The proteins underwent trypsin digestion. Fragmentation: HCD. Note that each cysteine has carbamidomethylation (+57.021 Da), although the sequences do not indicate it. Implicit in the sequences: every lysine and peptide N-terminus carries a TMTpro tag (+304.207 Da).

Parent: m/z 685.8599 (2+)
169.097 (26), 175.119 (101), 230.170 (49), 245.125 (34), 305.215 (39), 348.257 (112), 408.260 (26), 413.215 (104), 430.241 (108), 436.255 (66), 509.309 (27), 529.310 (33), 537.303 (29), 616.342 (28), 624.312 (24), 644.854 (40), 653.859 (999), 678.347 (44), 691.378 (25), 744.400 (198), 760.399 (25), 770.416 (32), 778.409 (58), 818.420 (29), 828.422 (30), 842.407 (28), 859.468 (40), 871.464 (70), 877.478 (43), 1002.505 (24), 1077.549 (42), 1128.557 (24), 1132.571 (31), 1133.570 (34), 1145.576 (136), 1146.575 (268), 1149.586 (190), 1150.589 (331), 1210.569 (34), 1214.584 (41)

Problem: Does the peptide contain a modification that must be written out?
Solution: Yep: oxidation on M3.

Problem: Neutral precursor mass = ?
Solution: Take the m/z, subtract 1.00728, multiply what remains by 2, and you get 1369.705 Da.

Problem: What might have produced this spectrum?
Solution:
#1 MTM(ox)ASVPASR	0.95

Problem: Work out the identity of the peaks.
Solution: y1 175.119; y2-NH3 245.125; cleaved tag 305.215; a1 408.260; y4-NH3 413.215; y4 430.241; b1 436.255; a2 509.309; y5 529.310; b2 537.303; y6 616.342; parent-CH4SO^2 653.859; b4-CH4SO 691.378; y8-CH4SO 770.416; b5-CH4SO 778.409; b5 842.407; y9-CH4SO 871.464; b6-CH4SO 877.478